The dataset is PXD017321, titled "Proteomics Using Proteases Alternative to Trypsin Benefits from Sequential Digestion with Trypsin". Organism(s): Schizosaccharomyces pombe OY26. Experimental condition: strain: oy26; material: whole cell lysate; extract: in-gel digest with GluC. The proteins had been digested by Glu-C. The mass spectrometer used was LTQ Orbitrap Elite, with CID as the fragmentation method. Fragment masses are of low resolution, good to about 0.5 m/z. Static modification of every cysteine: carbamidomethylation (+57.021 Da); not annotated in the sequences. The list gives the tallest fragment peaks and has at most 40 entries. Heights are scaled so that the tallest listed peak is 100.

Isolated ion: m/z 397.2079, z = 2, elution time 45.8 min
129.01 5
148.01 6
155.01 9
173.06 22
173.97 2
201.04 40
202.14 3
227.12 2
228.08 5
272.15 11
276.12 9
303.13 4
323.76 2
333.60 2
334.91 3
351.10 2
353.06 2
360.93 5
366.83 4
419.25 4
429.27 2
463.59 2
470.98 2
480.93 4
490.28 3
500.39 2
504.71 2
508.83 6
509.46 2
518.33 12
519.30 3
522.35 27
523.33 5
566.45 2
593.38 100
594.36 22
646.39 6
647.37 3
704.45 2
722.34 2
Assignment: AEAFVKE
Assignment confidence: 0.99
Mods: none | Precursor mass error: -0.7 ppm | Matched intensity: 80% | Bond coverage: 6 of 6 | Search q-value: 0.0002 | From protein: Pyruvate carboxylase (pyr1, Q9UUE1) | Location: 178-184 | Species: Schizosaccharomyces pombe | Residues the ladder does not order: none
Peak labels: y1 (148.01), a2 (173.06), b2 (201.04), b3 (272.15), y2 (276.12), b4 (419.25), a5 (490.28), b5-H2O (500.39), b5 (518.33), b5 isotope (519.30), y4 (522.35), y4 isotope (523.33), y5 (593.38), y5 isotope (594.36), b6 (646.39), b6 isotope (647.37), y6-H2O (704.45), y6 (722.34)